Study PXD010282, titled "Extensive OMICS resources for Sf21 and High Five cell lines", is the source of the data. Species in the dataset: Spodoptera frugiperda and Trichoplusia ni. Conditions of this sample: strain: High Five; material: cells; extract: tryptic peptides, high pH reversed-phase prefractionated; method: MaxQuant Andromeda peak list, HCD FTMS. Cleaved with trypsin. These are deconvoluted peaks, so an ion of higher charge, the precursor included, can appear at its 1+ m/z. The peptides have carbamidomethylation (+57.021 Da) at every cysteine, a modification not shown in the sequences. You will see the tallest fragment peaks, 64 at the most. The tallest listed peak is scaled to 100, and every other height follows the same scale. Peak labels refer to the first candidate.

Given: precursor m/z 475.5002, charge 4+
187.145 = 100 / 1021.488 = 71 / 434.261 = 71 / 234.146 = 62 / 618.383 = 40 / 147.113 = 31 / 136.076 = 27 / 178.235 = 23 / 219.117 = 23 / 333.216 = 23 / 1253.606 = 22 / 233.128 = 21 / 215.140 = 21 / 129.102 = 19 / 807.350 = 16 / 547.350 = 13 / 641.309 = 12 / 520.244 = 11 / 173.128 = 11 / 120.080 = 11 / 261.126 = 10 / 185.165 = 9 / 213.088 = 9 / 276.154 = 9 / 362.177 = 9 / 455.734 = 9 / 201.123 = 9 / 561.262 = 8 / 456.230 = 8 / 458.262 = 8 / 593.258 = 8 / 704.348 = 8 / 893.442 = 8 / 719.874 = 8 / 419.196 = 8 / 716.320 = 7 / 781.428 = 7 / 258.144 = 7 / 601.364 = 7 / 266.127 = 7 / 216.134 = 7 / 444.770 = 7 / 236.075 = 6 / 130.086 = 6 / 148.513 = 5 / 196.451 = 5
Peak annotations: {"y1 +K": 147.113, "y2 +S": 234.146, "y3 +V": 333.216, "y4 +T": 434.261, "y5 +L": 547.350, "y6 +A": 618.383, "y13²⁺": 719.874, "b2 +TL": 215.140, "b3 +M(+15.99)": 362.177, "b8": 893.442, "b9 +Q": 1021.488, "b11²⁺ +PY": 641.309, "y1-H2O": 129.102, "y1-NH3": 130.086, "y2-H2O": 216.134, "y6-NH3": 601.364, "a2": 187.145, "internal-TV-CO": 173.128, "internal-TV": 201.123, "internal-VGT": 258.144, "internal-LM(+15.99)": 261.126, "internal-HQ": 266.127, "immonium Y": 136.076}
Candidates, best first:
- TLM(+15.99)VGTHHQPYALTVSK [near certain]
Intensity explained: 70%; Bond coverage: 11 of 16; Observed mass: 1897.972 Da